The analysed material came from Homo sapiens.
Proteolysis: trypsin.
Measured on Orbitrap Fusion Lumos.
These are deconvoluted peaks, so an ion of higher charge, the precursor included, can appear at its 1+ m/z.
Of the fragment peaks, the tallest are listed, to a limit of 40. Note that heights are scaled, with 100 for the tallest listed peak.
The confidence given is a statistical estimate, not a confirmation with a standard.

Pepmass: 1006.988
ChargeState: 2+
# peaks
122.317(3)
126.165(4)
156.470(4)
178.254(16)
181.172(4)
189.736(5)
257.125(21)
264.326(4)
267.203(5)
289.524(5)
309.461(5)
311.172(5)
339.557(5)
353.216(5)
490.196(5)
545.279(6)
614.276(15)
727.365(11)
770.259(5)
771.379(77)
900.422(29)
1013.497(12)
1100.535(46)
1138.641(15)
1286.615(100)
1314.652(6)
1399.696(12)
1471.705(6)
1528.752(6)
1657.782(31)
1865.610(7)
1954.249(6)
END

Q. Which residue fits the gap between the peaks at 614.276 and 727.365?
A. A residue mass of 113.084, that of leucine or isoleucine (L/I), matches the observed gap of 113.089.

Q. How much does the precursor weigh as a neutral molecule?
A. 2011.961 Da, i.e. (m/z − 1.00728) × 2.

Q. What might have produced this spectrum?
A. GAQVEEIWSLEPENFEK(+8.01)
Assignment confidence: 99%
Runners-up: none close

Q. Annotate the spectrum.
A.
ion	m/z
y10	1286.62
y6	771.38
y9	1100.54
y13	1657.78
y7	900.42
b3	257.13
b6	614.28
y8	1013.50
y11	1399.70
b7	727.37
y4	545.28
y12	1528.75

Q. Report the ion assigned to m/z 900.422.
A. Peak at m/z 900.422, assigned y7: the last 7 residues (EPENFEK), charge 1+.

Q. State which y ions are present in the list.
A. y4, y6, y7, y8, y9, y10, y11, y12 and y13.

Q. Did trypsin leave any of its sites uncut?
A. No.

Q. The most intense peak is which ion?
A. The m/z 1286.615 peak is y10, meaning the last 10 residues (WSLEPENFEK), charge 1+.